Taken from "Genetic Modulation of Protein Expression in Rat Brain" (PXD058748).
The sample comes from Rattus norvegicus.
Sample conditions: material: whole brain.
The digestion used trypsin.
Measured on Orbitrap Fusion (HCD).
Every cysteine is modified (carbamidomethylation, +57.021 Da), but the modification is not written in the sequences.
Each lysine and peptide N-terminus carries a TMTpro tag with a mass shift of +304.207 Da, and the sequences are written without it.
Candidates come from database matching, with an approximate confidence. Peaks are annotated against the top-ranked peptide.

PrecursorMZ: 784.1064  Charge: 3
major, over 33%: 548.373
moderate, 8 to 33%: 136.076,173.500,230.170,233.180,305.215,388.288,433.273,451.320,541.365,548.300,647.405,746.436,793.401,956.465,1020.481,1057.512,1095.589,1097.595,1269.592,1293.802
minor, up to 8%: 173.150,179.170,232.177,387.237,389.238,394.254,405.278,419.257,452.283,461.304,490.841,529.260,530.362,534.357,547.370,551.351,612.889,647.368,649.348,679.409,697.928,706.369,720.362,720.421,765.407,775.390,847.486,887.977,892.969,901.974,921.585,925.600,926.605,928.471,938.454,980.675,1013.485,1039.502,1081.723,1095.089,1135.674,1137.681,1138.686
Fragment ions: 451.320 y1, 548.373 y2, 980.675 y3, 490.841 y3++, 1081.723 y4, 541.365 y4++, 1293.802 y6, 647.405 y6++, 697.928 y7++, 433.273 b1, 548.300 b2, 649.348 b3, 706.369 b4, 793.401 b5, 956.465 b6, 1057.512 b7, 1269.592 b9, 901.974 b11++, 530.362 y2-H2O, 775.390 b5-H2O, 938.454 b6-H2O, 1039.502 b7-H2O, 892.969 b11-H2O++, 405.278 a1, 765.407 a5, 928.471 a6, 534.357 int(TK), 746.436 int(PDTK), 136.076 imm. Y, 305.215 tag ion
Proposed peptides:
* QDTGSYTPDTKPK [99%]
Modified residues: only the fixed ones
Error: -1.0 ppm
Bond coverage: 11 of 12
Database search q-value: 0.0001
Observed mass: 2349.297 Da
Stretches of unproven order: P8-D9